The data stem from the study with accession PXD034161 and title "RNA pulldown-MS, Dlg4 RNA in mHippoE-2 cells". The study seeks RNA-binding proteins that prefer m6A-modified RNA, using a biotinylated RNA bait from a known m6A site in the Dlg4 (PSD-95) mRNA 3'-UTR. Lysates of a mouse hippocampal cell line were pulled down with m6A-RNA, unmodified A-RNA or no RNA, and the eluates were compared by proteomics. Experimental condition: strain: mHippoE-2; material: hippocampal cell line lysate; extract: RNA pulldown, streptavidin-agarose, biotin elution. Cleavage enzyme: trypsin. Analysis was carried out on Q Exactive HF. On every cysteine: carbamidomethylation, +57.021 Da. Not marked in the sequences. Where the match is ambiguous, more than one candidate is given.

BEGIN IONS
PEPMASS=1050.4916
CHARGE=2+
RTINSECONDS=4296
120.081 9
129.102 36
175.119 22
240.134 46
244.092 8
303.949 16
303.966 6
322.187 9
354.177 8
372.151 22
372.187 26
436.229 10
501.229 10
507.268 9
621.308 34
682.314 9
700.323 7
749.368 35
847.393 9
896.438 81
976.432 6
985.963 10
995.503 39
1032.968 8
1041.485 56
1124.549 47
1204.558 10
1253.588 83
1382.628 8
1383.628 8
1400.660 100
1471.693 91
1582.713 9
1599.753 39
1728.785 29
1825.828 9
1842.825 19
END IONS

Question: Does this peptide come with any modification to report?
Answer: No, nothing to report.

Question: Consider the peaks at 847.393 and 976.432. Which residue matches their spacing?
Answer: Delta = 129.039; match: glutamate (E) (residue mass 129.043).

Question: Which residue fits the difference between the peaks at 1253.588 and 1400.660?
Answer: With a residue mass of 147.068, phenylalanine (F) matches the gap of 147.072.

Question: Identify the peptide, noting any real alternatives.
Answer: EKNEQAFEEVFQNANFR [0.99]

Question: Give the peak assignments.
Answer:
175.119	y1
322.187	y2
436.229	y3
507.268	y4
621.308	y5
749.368	y6
896.438	y7
995.503	y8
1124.549	y9
1253.588	y10
1400.660	y11
1471.693	y12
1599.753	y13
1728.785	y14
1842.825	y15
985.963	y16++
372.187	b3
501.229	b4
700.323	b6
847.393	b7
976.432	b8
1383.628	y11-NH3
1582.713	y13-NH3
240.134	b2-H2O
354.177	b3-H2O
682.314	b6-H2O
1041.485	precursor-H2O++
244.092	NE internal
372.151	NEQ internal
120.081	immonium F

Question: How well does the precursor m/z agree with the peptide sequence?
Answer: A theoretical m/z of 1050.4927 puts the error at -1.0 ppm.

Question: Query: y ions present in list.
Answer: y1, y2, y3, y4, y5, y6, y7, y8, y9, y10, y11, y12, y13, y14, y15 and y16.